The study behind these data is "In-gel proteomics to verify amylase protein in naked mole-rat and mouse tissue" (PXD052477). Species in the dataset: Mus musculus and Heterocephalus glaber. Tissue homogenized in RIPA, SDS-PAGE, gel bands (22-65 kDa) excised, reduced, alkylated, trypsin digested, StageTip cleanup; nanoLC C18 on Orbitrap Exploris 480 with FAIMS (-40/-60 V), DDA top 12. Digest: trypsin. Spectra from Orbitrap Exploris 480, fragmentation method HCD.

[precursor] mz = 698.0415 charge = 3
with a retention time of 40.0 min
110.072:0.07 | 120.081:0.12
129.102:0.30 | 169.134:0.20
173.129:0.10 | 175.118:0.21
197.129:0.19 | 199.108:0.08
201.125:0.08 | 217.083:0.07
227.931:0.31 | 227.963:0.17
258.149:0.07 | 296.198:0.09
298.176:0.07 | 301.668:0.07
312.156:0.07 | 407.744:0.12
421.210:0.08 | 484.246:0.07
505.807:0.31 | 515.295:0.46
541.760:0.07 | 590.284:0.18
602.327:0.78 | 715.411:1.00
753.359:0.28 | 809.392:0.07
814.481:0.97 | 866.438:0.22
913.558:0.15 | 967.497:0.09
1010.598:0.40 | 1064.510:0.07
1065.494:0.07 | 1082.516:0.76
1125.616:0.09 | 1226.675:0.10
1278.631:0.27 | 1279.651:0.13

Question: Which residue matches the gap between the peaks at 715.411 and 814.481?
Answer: They sit 99.070 apart, and that matches valine (V) (residue mass 99.068).

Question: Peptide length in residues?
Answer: Its length is 18 residues.

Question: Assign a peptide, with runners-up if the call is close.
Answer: KYEQGFITDPVVLSPKDR
ID confidence: 0.99

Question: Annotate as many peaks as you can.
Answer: 120.081 (imm F), 169.134 (internal PV-28), 173.129 (internal LS-28), 175.118 (y(1)), 197.129 (internal PV), 201.125 (internal LS), 217.083 (internal TD), 258.149 (y(4)(2+)), 296.198 (internal PVV), 298.176 (internal LSP), 301.668 (y(5)(2+)), 312.156 (internal DPV), 407.744 (y(7)(2+)), 421.210 (b(3)), 484.246 (b(8)(2+)), 505.807 (y(9)(2+)), 515.295 (y(4)), 541.760 (b(9)(2+)), 590.284 (b(10)(2+)), 602.327 (y(5)), 715.411 (y(6)), 753.359 (b(6)), 814.481 (y(7)), 866.438 (b(7)), 913.558 (y(8)), 967.497 (b(8)), 1010.598 (y(9)), 1064.510 (b(9)-18), 1065.494 (b(9)-17), 1082.516 (b(9)), 1125.616 (y(10)), 1226.675 (y(11)), 1278.631 (b(11))